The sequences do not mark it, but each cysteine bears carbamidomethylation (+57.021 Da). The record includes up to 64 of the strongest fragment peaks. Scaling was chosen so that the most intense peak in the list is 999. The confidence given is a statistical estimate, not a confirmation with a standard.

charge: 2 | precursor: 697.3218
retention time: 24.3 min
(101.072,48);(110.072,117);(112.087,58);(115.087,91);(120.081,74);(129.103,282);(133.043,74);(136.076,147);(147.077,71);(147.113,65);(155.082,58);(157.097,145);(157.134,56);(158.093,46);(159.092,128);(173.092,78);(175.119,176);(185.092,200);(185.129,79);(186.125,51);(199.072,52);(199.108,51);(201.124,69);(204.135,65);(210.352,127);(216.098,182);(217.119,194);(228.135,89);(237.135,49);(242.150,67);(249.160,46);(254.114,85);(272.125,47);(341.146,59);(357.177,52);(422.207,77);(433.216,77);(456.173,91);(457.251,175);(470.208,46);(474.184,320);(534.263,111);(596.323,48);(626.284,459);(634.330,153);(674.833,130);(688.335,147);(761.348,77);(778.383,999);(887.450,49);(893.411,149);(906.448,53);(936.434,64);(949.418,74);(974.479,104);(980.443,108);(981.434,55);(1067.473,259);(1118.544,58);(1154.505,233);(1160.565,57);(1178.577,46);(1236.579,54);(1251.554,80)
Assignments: 175.119 (y1 +R), 433.216 (y4 +GSN), 534.263 (y5 +T), 778.383 (y7 +PF), 893.411 (y8 +D), 980.443 (y9 +S), 1067.473 (y10 +S), 1154.505 (y11 +S), 1251.554 (y12 +P), 626.284 (y12^2), 158.093 (y1-17), 115.087 (a2), 254.114 (internal-PSS-18), 272.125 (internal-PSS), 474.184 (internal-PSSSD), 112.087 (Imm-R-17), 120.081 (Imm-F)
Putative IDs: {"AAPSSSDPFTGSNR": "confident"}
Modified residues: none
Monoisotopic mass: 1392.6270 Da
Precursor mass error: +1.5 ppm
Matched intensity: 44%
Bond coverage: 9 of 13
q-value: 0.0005
Neutral mass: 1392.629 Da
Residues whose order the peaks leave open: P8-F9, G11-N13

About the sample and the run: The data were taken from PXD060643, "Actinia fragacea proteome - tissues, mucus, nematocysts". The sample originates from Actinia fragacea. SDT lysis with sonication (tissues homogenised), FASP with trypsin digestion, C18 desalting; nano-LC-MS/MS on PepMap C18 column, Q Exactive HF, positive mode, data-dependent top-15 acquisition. Sample conditions: extract: SDT buffer protein extract, trypsin digest. Protease: trypsin. For these measurements the instrument was Q Exactive HF and fragmentation was done by HCD.